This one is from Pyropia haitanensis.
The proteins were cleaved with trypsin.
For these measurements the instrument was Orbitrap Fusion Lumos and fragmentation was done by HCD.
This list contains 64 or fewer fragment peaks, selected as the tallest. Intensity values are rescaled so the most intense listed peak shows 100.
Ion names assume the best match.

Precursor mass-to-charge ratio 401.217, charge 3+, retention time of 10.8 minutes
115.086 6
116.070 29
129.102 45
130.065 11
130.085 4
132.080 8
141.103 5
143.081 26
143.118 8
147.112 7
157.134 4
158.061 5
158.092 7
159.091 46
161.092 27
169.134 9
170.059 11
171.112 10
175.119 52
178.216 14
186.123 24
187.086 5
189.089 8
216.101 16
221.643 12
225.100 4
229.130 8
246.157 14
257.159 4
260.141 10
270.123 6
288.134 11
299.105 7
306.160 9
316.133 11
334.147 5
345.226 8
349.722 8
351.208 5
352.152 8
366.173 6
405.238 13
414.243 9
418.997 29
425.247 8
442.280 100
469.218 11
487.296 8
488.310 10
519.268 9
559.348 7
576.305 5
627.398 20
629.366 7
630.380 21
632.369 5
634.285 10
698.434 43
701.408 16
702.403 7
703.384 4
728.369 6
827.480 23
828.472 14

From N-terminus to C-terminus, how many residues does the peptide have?
11 residues long.

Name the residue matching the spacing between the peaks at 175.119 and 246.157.
Delta = 71.038; match: alanine (A) (residue mass 71.037).

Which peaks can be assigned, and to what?
y1 +R 175.119
y2 +A 246.157
y3 +V 345.226
y4 +P 442.280
y4++ 221.643
y6 +GK 627.398
y7 +A 698.434
y7++ 349.722
y8 +E 827.480
y8++ 414.243
b2 +ST 189.089
y1-NH3 158.092
y2-NH3 229.130
y4-NH3 425.247
y8-H2O++ 405.238
a2 161.092
int. VA-CO 143.118
int. VA 171.112
int. GK 186.123
int. TW-CO 260.141
int. TW-H2O 270.123
int. TW 288.134
int. WE 316.133
imm(W) 159.091

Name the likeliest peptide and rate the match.
#1 STWEAGKPVAR - 0.99